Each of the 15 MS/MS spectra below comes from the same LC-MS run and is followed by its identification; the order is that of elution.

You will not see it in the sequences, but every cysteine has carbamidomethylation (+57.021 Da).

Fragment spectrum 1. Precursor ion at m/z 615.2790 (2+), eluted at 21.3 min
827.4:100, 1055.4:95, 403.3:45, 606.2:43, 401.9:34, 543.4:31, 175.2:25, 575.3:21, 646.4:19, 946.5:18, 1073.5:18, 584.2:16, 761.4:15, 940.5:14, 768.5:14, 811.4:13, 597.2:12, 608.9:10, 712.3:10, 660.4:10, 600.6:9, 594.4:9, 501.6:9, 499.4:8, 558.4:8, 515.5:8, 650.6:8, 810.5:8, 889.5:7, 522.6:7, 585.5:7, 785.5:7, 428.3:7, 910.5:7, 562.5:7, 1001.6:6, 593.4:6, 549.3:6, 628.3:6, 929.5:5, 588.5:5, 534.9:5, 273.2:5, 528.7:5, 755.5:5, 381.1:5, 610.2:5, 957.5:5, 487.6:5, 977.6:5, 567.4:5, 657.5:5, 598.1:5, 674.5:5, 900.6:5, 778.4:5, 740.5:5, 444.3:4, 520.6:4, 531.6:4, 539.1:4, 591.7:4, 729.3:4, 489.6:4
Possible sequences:
#1 (pyro)-QGSGDRAGDIDR, 0.99
Error: +0.2 ppm
Peaks accounted for:
m/z 175.2: y1
m/z 273.2: y2-17
m/z 401.9: y7^2
m/z 403.3: y3
m/z 428.3: b5
m/z 558.4: y5-17
m/z 575.3: y5
m/z 584.2: b6
m/z 606.2: p-18^2
m/z 628.3: y6-18
m/z 646.4: y6
m/z 712.3: b8
m/z 785.5: y7-17
m/z 827.4: b9
m/z 940.5: b10
m/z 957.5: y9-17
m/z 1055.4: b11

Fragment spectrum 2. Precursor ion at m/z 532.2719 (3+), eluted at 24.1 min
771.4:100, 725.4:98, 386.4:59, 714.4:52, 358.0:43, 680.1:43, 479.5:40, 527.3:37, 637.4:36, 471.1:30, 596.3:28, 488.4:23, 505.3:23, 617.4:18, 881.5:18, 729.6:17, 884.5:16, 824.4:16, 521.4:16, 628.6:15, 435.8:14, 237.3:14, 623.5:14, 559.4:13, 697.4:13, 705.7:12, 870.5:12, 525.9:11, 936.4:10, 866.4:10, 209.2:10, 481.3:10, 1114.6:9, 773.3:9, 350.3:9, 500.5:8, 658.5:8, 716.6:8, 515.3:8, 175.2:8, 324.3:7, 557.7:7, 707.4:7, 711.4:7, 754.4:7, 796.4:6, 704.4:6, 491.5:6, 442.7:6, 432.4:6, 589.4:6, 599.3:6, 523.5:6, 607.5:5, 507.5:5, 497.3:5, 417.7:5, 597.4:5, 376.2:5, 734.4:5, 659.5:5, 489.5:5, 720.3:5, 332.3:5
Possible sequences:
#1 HVIMDEVGPEGQKR, 0.99
Error: +0.3 ppm
Peaks accounted for:
m/z 175.2: y1
m/z 209.2: a2
m/z 237.3: b2
m/z 332.3: b3-18
m/z 350.3: b3
m/z 358.0: y6^2
m/z 386.4: y7^2
m/z 432.4: b8-18^2
m/z 435.8: y8^2
m/z 481.3: b4
m/z 488.4: y4
m/z 489.5: y4 iso1
m/z 500.5: y9^2
m/z 557.7: y10^2
m/z 596.3: b5
m/z 597.4: b5 iso1
m/z 599.3: y5-18
m/z 617.4: y5
m/z 623.5: y11^2
m/z 680.1: y12^2
m/z 697.4: y6-17 or a6
m/z 707.4: b6-18
m/z 714.4: y6
m/z 725.4: b6
m/z 729.6: y13^2
m/z 754.4: y7-17
m/z 771.4: y7
m/z 824.4: b7
m/z 870.5: y8
m/z 881.5: b8
m/z 1114.6: y10

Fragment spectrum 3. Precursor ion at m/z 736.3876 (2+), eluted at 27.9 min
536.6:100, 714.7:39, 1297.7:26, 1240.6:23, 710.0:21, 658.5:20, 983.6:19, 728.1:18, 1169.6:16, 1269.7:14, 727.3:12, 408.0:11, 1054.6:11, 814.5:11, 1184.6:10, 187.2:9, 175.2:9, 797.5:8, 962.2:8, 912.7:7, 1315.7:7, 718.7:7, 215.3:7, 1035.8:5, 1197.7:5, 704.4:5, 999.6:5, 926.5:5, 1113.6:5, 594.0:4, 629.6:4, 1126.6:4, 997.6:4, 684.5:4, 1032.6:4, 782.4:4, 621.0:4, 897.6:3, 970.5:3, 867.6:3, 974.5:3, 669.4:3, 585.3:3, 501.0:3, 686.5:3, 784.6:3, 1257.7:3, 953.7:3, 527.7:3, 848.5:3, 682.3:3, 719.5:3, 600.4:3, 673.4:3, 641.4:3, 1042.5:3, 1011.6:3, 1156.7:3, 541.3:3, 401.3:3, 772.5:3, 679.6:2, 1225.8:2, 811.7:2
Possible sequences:
#1 TLADAGERPMAALR, 0.99
Error: -0.4 ppm
Peaks accounted for:
m/z 175.2: y1
m/z 187.2: a2
m/z 215.3: b2
m/z 401.3: b4
m/z 408.0: y7^2 or b8^2
m/z 501.0: y9^2
m/z 536.6: y10^2
m/z 594.0: y11^2
m/z 629.6: y12^2
m/z 658.5: y6
m/z 727.3: p-18^2
m/z 814.5: b8 or y7
m/z 926.5: y8-17
m/z 983.6: y9-17
m/z 1042.5: b10
m/z 1054.6: y10-17
m/z 1113.6: b11
m/z 1156.7: a12
m/z 1169.6: y11-17
m/z 1184.6: b12
m/z 1240.6: y12-17
m/z 1257.7: y12
m/z 1269.7: a13
m/z 1297.7: b13

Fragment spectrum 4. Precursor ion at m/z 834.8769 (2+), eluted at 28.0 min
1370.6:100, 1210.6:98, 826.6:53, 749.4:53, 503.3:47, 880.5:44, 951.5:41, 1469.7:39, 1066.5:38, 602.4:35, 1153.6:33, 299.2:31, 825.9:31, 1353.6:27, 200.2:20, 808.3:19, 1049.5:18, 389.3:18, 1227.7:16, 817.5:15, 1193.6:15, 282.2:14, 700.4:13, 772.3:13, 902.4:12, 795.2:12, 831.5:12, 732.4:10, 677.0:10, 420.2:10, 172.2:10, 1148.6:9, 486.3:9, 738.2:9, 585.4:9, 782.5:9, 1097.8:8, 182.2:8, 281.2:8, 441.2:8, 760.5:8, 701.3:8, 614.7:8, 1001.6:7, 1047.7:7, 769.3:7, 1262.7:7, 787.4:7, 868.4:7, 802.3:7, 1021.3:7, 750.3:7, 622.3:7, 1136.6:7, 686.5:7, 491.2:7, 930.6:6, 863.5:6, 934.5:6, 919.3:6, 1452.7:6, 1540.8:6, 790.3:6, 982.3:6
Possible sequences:
#1 QAVCGSDAMFVNGGQK, 0.99
Error: -0.2 ppm
Peaks accounted for:
m/z 172.2: a2
m/z 182.2: b2-18
m/z 200.2: b2
m/z 281.2: b3-18
m/z 282.2: b3-17
m/z 299.2: b3
m/z 389.3: y4
m/z 441.2: b4-18
m/z 486.3: y5-17
m/z 503.3: y5
m/z 585.4: y6-17 or b6-18
m/z 602.4: y6
m/z 677.0: y13-18^2
m/z 700.4: b7-18
m/z 732.4: y7-17
m/z 749.4: y7
m/z 750.3: y7 iso1
m/z 772.3: b8-17
m/z 825.9: p-18^2
m/z 863.5: y8-17
m/z 880.5: y8
m/z 902.4: b9-18
m/z 934.5: y9-17
m/z 951.5: y9
m/z 1049.5: y10-17 or b10-18
m/z 1066.5: y10
m/z 1136.6: y11-17
m/z 1148.6: b11-18
m/z 1153.6: y11
m/z 1193.6: y12-17
m/z 1210.6: y12
m/z 1262.7: b12-18
m/z 1353.6: y13-17
m/z 1370.6: y13
m/z 1452.7: y14-17
m/z 1469.7: y14
m/z 1540.8: y15

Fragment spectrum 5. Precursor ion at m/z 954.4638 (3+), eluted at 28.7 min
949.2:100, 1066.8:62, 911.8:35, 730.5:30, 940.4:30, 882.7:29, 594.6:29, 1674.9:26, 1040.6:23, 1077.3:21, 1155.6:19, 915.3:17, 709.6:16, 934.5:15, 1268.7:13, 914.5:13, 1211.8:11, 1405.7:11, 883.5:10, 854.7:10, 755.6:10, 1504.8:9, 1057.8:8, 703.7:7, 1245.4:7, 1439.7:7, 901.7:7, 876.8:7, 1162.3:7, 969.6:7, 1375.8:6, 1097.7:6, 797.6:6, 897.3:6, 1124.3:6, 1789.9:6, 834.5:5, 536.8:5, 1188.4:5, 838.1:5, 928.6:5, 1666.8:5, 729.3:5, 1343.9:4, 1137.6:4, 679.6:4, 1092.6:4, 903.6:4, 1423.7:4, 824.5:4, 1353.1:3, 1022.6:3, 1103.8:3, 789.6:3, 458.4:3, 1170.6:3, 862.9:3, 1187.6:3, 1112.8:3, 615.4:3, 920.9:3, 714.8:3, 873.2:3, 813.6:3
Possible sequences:
#1 TDRLEDARDDGLVHLDESDAVVHGAR, 0.99
Error: -0.1 ppm
Peaks accounted for:
m/z 458.4: a4
m/z 536.8: b9^2
m/z 594.6: b10^2
m/z 615.4: b5
m/z 679.6: b12^2
m/z 703.7: y13^2
m/z 709.6: y7
m/z 730.5: b6
m/z 797.6: b14^2
m/z 824.5: y8
m/z 838.1: y16^2
m/z 882.7: y24^3
m/z 911.8: b16^2
m/z 1040.6: y10
m/z 1057.8: y20-18^2
m/z 1066.8: y20^2
m/z 1077.3: b19^2
m/z 1103.8: b20-18^2
m/z 1112.8: b20^2
m/z 1124.3: y21^2
m/z 1137.6: y11-18
m/z 1155.6: y11
m/z 1162.3: b21^2
m/z 1170.6: b10-17
m/z 1187.6: b10
m/z 1211.8: b22^2
m/z 1245.4: y23^2
m/z 1268.7: y12
m/z 1405.7: y13
m/z 1439.7: b13-17
m/z 1504.8: y14
m/z 1674.9: y16
m/z 1789.9: y17

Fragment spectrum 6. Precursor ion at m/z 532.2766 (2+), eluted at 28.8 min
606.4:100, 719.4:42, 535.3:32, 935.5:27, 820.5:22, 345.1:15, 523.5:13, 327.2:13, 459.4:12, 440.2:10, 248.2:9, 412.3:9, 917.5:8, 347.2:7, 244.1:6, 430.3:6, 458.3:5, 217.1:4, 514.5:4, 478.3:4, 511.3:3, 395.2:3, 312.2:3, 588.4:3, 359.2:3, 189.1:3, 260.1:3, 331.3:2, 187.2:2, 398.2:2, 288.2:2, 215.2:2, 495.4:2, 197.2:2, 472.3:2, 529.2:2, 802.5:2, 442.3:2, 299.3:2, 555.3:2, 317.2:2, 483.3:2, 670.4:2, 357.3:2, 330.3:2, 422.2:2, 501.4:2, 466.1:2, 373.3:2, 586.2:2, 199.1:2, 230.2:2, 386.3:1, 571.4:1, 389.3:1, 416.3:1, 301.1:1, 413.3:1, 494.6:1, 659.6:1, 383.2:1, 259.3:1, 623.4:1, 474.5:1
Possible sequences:
#1 GADTIAGMVTK, 0.99
Error: +0.7 ppm
Peaks accounted for:
m/z 244.1: b3
m/z 248.2: y2
m/z 327.2: b4-18
m/z 345.1: b4
m/z 347.2: y3
m/z 430.3: a5
m/z 440.2: b5-18
m/z 458.3: b5
m/z 459.4: y9-18^2
m/z 478.3: y4
m/z 511.3: b6-18
m/z 523.5: p-18^2
m/z 535.3: y5
m/z 588.4: y6-18
m/z 606.4: y6
m/z 719.4: y7
m/z 820.5: y8
m/z 935.5: y9

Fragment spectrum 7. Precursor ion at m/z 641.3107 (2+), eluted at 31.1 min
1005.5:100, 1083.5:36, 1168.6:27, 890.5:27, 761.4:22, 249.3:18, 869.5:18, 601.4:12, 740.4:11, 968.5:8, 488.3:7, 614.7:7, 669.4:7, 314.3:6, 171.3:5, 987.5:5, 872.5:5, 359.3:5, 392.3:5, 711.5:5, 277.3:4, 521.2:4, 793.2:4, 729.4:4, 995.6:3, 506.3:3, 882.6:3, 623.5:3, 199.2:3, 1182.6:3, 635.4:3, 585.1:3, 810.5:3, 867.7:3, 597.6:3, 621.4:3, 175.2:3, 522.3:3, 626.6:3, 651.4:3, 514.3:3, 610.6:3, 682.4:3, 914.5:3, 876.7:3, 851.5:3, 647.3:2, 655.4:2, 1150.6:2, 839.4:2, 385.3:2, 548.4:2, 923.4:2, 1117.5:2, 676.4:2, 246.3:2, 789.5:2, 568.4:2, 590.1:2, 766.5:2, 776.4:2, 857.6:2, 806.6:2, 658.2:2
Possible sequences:
#1 VVDVEAYAMER, 0.99
Error: -0.2 ppm
Peaks accounted for:
m/z 171.3: a2
m/z 175.2: y1
m/z 199.2: b2
m/z 314.3: b3
m/z 385.3: a4
m/z 488.3: y4-18
m/z 506.3: y4
m/z 514.3: a5
m/z 651.4: y5-18
m/z 669.4: y5
m/z 740.4: y6
m/z 776.4: b7
m/z 851.5: y7-18
m/z 869.5: y7
m/z 968.5: y8
m/z 1083.5: y9
m/z 1182.6: y10

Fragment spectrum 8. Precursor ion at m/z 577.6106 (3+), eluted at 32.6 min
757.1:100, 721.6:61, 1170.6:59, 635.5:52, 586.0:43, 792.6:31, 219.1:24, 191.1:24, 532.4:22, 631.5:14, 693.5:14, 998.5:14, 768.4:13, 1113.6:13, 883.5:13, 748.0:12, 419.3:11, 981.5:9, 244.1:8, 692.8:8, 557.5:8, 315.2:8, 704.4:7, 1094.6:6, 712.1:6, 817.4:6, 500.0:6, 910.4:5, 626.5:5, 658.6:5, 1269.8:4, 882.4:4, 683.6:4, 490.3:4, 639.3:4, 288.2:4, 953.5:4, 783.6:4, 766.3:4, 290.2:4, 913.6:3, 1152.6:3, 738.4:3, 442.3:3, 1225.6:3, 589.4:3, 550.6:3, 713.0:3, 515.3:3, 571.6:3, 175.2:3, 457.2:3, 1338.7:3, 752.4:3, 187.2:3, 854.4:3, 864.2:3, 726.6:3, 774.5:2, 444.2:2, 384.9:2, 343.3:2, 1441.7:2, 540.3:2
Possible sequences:
#1 FAAGDVGDDDHVLMLR, 0.99
Error: +0.3 ppm
Peaks accounted for:
m/z 175.2: y1
m/z 191.1: a2
m/z 219.1: b2
m/z 288.2: y2
m/z 290.2: b3
m/z 419.3: y3
m/z 442.3: y7^2
m/z 444.2: b5-18
m/z 500.0: y8^2
m/z 532.4: y4
m/z 557.5: y9^2
m/z 586.0: y10^2
m/z 631.5: y5
m/z 635.5: y11^2
m/z 692.8: y12^2
m/z 721.6: y13^2
m/z 748.0: y14-18^2
m/z 757.1: y14^2
m/z 768.4: y6
m/z 792.6: y15^2
m/z 883.5: y7
m/z 981.5: y8-17
m/z 998.5: y8
m/z 1113.6: y9
m/z 1152.6: y10-18
m/z 1170.6: y10
m/z 1269.8: y11
m/z 1441.7: y13

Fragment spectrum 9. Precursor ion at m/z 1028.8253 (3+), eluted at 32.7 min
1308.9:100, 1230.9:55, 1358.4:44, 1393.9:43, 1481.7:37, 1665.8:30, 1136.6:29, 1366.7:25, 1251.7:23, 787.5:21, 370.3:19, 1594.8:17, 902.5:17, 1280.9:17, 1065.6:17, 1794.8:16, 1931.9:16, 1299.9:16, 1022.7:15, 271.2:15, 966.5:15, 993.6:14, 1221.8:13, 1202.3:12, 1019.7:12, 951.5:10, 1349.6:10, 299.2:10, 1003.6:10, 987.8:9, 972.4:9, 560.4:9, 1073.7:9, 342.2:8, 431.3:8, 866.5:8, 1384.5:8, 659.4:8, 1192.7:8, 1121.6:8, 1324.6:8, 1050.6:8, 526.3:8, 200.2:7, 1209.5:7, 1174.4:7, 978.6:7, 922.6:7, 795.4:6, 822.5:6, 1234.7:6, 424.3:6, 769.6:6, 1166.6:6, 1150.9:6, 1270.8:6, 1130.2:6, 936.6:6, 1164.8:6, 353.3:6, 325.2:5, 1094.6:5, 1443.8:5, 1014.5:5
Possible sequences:
#1 AGAVAVGVGGSIVDHEAIDDDAYDQVEANAR, 0.99
Error: +3.5 ppm
Peaks accounted for:
m/z 200.2: b3
m/z 271.2: a4
m/z 299.2: b4
m/z 342.2: y3-18 or a5
m/z 353.3: b5-17
m/z 370.3: b5
m/z 431.3: y4
m/z 526.3: b7
m/z 560.4: y5
m/z 659.4: y6
m/z 769.6: y7-18
m/z 787.5: y7
m/z 902.5: y8
m/z 966.5: y17^2
m/z 1065.6: y9
m/z 1073.7: y19^2
m/z 1130.2: y20^2
m/z 1136.6: y10
m/z 1164.8: y21-18^2
m/z 1202.3: y22^2
m/z 1221.8: y23-18^2
m/z 1230.9: y23^2
m/z 1234.7: y11-17
m/z 1251.7: y11
m/z 1308.9: y25^2
m/z 1349.6: y12-17
m/z 1358.4: y26^2
m/z 1366.7: y12
m/z 1393.9: y27^2
m/z 1481.7: y13
m/z 1594.8: y14
m/z 1665.8: y15
m/z 1794.8: y16
m/z 1931.9: y17

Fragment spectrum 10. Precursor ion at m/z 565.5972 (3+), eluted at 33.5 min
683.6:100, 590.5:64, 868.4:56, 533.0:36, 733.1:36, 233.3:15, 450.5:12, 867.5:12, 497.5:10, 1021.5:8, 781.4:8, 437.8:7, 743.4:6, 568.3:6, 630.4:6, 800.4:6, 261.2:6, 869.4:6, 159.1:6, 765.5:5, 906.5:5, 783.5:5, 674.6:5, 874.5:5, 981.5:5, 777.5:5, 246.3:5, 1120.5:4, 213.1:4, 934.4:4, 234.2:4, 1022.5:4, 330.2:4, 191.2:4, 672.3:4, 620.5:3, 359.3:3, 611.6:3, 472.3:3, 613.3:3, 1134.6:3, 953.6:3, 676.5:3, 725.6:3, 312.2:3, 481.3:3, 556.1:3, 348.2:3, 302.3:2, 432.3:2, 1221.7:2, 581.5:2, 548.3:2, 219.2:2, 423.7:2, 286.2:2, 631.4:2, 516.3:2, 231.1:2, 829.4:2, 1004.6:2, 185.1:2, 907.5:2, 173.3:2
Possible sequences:
#1 ETVWDAFEERGEAR, 0.99
Error: +0.1 ppm
Peaks accounted for:
m/z 159.1: Imm-W
m/z 213.1: b2-18
m/z 231.1: b2
m/z 246.3: y2
m/z 312.2: b3-18
m/z 330.2: b3
m/z 423.7: y7^2
m/z 432.3: y4
m/z 497.5: y8^2
m/z 516.3: b4
m/z 533.0: y9^2
m/z 590.5: y10^2
m/z 613.3: b5-18
m/z 683.6: y11^2
m/z 733.1: y12^2
m/z 783.5: y13^2

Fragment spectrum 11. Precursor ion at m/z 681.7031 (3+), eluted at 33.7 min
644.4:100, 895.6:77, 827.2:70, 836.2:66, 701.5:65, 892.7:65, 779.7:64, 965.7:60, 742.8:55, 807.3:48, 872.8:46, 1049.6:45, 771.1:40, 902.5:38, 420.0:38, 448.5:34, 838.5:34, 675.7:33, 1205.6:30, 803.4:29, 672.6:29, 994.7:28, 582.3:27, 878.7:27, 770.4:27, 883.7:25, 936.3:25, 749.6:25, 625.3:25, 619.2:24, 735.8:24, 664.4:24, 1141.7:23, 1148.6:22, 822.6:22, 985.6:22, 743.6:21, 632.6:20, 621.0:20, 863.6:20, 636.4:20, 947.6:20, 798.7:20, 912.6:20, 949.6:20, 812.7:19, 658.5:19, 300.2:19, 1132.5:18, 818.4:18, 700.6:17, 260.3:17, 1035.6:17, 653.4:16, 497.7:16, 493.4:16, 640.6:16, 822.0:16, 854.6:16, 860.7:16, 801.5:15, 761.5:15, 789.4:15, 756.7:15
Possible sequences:
#1 LGEMEKDVFVGHGASLLLK, 0.99
Error: +0.2 ppm
Peaks accounted for:
m/z 260.3: y2
m/z 300.2: b3
m/z 420.0: y8^2
m/z 448.5: y9^2
m/z 582.3: y16^3
m/z 621.0: y12^2
m/z 625.3: y17^3
m/z 644.4: y6 or y18^3
m/z 675.7: p-18^3
m/z 700.6: b13^2
m/z 701.5: y7
m/z 735.8: b14^2
m/z 742.8: y14^2
m/z 779.7: b15^2
m/z 803.4: b7
m/z 807.3: y15^2
m/z 827.2: b16-18^2
m/z 836.2: b16^2
m/z 838.5: y8
m/z 863.6: y16-18^2
m/z 872.8: y16^2
m/z 883.7: b17-18^2
m/z 892.7: b17^2
m/z 895.6: y9
m/z 902.5: b8
m/z 965.7: y18^2
m/z 994.7: y10
m/z 1049.6: b9
m/z 1141.7: y11
m/z 1148.6: b10
m/z 1205.6: b11

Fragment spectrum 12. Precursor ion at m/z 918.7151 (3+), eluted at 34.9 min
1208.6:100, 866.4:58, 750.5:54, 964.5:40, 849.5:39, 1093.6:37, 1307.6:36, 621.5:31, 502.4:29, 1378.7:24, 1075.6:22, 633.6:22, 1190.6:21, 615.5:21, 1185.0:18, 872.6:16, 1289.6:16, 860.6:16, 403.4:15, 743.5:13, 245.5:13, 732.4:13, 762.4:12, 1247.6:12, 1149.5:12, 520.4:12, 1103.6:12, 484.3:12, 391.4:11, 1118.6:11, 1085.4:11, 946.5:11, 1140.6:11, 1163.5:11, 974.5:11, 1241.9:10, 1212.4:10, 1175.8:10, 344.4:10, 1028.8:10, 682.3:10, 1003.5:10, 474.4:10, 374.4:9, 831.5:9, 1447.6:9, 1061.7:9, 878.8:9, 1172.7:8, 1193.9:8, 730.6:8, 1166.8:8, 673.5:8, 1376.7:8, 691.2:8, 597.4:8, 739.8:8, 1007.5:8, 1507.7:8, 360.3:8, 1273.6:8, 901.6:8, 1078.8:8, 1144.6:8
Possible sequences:
#1 SADEVIQEMDEEAVDEDVETERES, 0.99
Error: -4.0 ppm
Peaks accounted for:
m/z 391.4: y3
m/z 403.4: b4
m/z 484.3: b5-18
m/z 520.4: y4
m/z 597.4: b6-18
m/z 615.5: b6
m/z 621.5: y5
m/z 732.4: y6-18
m/z 743.5: b7
m/z 750.5: y6
m/z 831.5: b15^2 or y7-18
m/z 849.5: y7
m/z 872.6: b8
m/z 946.5: y8-18
m/z 964.5: y8
m/z 1061.7: y18-18^2
m/z 1075.6: y9-18
m/z 1093.6: y9
m/z 1118.6: b10
m/z 1190.6: y10-18
m/z 1208.6: y10
m/z 1247.6: b11
m/z 1289.6: y11-18 or y22-18^2
m/z 1307.6: y11
m/z 1376.7: b12
m/z 1378.7: y12
m/z 1447.6: b13
m/z 1507.7: y13

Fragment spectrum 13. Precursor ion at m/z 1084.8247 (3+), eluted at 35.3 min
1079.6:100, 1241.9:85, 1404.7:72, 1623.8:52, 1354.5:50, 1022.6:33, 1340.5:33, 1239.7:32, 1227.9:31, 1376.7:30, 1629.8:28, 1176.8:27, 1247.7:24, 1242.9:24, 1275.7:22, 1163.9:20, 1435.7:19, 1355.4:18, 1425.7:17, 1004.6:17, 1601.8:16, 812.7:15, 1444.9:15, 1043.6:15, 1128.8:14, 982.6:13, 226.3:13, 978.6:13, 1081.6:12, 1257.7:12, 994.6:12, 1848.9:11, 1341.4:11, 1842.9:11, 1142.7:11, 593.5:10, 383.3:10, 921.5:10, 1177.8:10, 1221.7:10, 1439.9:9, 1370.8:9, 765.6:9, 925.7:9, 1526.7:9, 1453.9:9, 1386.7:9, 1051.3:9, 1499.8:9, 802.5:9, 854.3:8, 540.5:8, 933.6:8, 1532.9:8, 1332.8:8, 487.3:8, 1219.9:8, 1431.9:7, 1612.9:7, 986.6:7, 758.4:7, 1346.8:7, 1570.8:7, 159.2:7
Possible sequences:
#1 EIDRDEYTPGVEPQPTWCPGCGDFSVLK, 0.99
Error: -0.5 ppm
Peaks accounted for:
m/z 159.2: Imm-W
m/z 383.3: y7^2
m/z 540.5: y10^2
m/z 593.5: y5
m/z 758.4: b6
m/z 765.6: y7
m/z 812.7: y14^2
m/z 921.5: b7
m/z 982.6: y9
m/z 994.6: a8
m/z 1004.6: b8-18
m/z 1022.6: b8
m/z 1079.6: y10
m/z 1221.7: y11-18
m/z 1239.7: y11
m/z 1247.7: a11
m/z 1257.7: b11-18
m/z 1275.7: b11
m/z 1376.7: a12
m/z 1386.7: b12-18
m/z 1404.7: b12
m/z 1425.7: y12
m/z 1526.7: y13
m/z 1612.9: b14-17
m/z 1623.8: y14
m/z 1629.8: b14
m/z 1848.9: y16

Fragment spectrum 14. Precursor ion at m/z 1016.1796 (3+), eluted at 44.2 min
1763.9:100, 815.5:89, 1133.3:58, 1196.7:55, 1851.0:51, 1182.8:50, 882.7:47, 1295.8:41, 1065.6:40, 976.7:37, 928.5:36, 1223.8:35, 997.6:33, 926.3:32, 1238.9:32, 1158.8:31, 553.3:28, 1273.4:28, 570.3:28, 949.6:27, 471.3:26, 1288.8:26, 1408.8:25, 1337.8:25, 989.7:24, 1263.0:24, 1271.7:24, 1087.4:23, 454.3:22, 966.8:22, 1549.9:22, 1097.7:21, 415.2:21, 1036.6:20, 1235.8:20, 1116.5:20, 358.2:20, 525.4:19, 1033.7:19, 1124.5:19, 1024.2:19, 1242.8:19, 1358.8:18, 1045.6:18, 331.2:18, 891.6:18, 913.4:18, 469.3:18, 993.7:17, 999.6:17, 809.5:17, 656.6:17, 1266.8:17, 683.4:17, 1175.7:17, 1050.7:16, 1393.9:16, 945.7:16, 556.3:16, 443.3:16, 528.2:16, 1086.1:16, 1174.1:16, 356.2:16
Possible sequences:
#1 GNADLVIVAEDVSPEEIVMHLPELAEEK, 0.99
Error: -1.5 ppm
Peaks accounted for:
m/z 358.2: b4
m/z 443.3: a5
m/z 454.3: b5-17
m/z 471.3: b5
m/z 553.3: b6-17
m/z 556.3: y14^3
m/z 570.3: b6
m/z 683.4: b7
m/z 815.5: y7
m/z 882.7: y15^2
m/z 926.3: y16^2 or b18^2
m/z 928.5: y8
m/z 997.6: y27^3
m/z 1024.2: y18-18^2
m/z 1065.6: y9
m/z 1097.7: y19^2 or b11
m/z 1116.5: b21^2
m/z 1133.3: y20^2
m/z 1182.8: y21^2
m/z 1196.7: y10 or b12
m/z 1238.9: y22^2
m/z 1288.8: y23^2
m/z 1295.8: y11
m/z 1393.9: y25-18^2
m/z 1408.8: y12
m/z 1763.9: y15
m/z 1851.0: y16 or b18

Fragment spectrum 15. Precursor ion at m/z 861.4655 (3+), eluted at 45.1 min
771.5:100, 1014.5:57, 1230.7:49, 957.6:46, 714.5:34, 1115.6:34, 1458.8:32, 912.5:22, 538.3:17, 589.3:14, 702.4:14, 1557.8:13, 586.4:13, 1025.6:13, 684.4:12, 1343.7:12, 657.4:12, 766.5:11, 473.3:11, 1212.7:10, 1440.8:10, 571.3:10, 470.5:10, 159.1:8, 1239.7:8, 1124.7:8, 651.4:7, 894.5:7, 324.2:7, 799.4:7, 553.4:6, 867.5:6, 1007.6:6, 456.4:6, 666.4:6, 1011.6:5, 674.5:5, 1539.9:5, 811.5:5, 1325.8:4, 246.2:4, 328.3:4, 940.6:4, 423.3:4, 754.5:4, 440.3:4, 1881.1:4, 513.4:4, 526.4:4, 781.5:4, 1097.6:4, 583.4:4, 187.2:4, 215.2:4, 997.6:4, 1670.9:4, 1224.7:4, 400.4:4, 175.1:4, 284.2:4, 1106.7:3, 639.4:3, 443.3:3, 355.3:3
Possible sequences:
#1 ITSATDLPLLVDIDTGWGGALNIAR, 0.99
Error: -0.2 ppm
Peaks accounted for:
m/z 159.1: Imm-W
m/z 175.1: y1
m/z 187.2: a2
m/z 215.2: b2
m/z 246.2: y2
m/z 284.2: b3-18
m/z 355.3: b4-18
m/z 470.5: y9-18^2
m/z 473.3: y4
m/z 513.4: b10^2
m/z 571.3: b6-18
m/z 586.4: y5
m/z 589.3: b6
m/z 639.4: y6-18
m/z 657.4: y6
m/z 674.5: a7
m/z 684.4: b7-18
m/z 702.4: b7
m/z 714.5: y7
m/z 754.5: y8-17
m/z 771.5: y8
m/z 781.5: b8-18
m/z 799.4: b8
m/z 894.5: b9-18
m/z 912.5: b9
m/z 940.6: y9-17
m/z 957.6: y9
m/z 1007.6: b10-18
m/z 1014.5: y10
m/z 1025.6: b10
m/z 1097.6: y11-18
m/z 1106.7: b11-18
m/z 1115.6: y11
m/z 1124.7: b11
m/z 1212.7: y12-18
m/z 1230.7: y12
m/z 1239.7: b12
m/z 1325.8: y13-18
m/z 1343.7: y13
m/z 1440.8: y14-18
m/z 1458.8: y14
m/z 1539.9: y15-18
m/z 1557.8: y15
m/z 1670.9: y16
m/z 1881.1: y18

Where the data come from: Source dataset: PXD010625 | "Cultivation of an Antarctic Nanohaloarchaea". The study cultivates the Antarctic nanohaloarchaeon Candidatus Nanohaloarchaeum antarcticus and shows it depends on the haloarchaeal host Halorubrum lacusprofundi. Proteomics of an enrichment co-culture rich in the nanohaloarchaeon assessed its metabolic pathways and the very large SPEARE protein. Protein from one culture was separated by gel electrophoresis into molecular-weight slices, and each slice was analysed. Recorded for this sample: run type: fraction series; organism: Candidatus Nanohaloarchaeum antarcticus with Halorubrum lacusprofundi (enrichment co-culture); material: cells (whole cell protein extract); extract: SDS-PAGE gel slice, in-gel trypsin digest; fraction: gel slice below 52 kDa. Enzymatic digestion was performed using trypsin. The peptides were measured on Orbitrap Fusion Lumos. Fragment m/z values are accurate only to about 0.5.